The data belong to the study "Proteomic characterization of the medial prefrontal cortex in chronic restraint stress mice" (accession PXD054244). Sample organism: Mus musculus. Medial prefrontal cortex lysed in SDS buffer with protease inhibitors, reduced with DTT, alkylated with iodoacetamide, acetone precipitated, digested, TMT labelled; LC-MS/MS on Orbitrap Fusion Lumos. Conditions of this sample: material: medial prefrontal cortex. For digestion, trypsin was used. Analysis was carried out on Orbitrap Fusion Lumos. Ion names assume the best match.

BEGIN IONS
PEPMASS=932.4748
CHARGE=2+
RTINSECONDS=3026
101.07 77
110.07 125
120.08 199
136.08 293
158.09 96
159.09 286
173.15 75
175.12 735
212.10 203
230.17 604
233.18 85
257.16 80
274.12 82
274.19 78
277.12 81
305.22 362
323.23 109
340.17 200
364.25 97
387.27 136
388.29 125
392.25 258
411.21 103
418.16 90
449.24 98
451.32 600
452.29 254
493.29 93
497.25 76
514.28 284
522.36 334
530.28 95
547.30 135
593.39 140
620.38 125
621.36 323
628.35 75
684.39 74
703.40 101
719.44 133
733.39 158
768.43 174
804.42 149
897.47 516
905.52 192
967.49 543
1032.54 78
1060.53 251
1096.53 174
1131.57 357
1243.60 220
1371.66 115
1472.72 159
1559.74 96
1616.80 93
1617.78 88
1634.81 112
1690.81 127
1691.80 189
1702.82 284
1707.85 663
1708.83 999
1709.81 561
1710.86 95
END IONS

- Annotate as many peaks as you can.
  175.12: y1 | 274.19: y2 | 387.27: y3 | 547.30: y4 | 733.39: y5 | 804.42: y6 | 967.49: y7 | 1096.53: y8 | 1243.60: y9 | 1371.66: y10 | 392.25: b1 | 493.29: b2 | 621.36: b3 | 768.43: b4 | 897.47: b5 | 1060.53: b6 | 1131.57: b7 | 158.09: y1-NH3 | 257.16: y2-NH3 | 530.28: y4-NH3 | 364.25: a1 | 1032.54: a6 | 274.12: int. C(cam)L | 277.12: int. FE | 418.16: int. AWC(cam) | 101.07: Imm-Q | 120.08: Imm-F | 136.08: Imm-Y | 159.09: Imm-W | 305.22: tag ion

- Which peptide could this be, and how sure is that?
  (tmtpro)-STQFEYAWC(cam)LVR
Confidence in the match: firm, 99%